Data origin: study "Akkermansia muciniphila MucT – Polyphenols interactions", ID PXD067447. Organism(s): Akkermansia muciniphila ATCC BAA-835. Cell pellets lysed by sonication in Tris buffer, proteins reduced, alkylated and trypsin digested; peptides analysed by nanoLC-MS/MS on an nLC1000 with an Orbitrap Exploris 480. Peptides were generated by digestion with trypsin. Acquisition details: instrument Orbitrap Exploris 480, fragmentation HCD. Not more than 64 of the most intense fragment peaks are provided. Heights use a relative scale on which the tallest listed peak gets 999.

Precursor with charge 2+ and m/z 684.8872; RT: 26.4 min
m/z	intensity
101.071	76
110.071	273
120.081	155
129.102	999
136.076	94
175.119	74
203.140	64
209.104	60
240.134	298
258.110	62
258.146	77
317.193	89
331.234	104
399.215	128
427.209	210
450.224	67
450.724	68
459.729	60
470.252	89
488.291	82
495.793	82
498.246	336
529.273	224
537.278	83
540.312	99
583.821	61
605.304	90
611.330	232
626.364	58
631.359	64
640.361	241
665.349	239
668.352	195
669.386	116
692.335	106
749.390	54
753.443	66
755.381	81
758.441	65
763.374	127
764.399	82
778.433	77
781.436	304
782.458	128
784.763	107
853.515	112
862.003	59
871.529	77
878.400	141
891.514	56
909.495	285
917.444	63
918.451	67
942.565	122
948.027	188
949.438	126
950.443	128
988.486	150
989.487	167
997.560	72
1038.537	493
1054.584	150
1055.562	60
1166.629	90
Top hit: AAFHALGLQEKIA
Estimated probability: 0.99
Lower-ranked matches: -
Molecular formula: C63H101N17O17
Calculated mass: 1367.7561 Da
Precursor error: +2.7 ppm
Protein match: ADP-L-glycero-D-manno-heptose-6-epimerase (hldD, B2UQ57)
Protein's organism: Akkermansia muciniphila
Measured neutral mass: 1367.760 Da
Termini: one end was not made by the enzyme
Explained peaks: 101.07 -> Imm-Q, 110.07 -> Imm-H, 120.08 -> Imm-F, 203.14 -> y2, 331.23 -> y3, 399.22 -> a4, 427.21 -> b4, 470.25 -> a5, 498.25 -> b5, 540.31 -> y10(2+), 583.82 -> b11(2+), 611.33 -> b6, 631.36 -> b12-18(2+), 640.36 -> b12(2+), 668.35 -> b7, 753.44 -> a8, 758.44 -> y7, 781.44 -> b8, 853.52 -> y8-18, 871.53 -> y8, 909.50 -> b9, 942.57 -> y9, 1038.54 -> b10, 1166.63 -> b11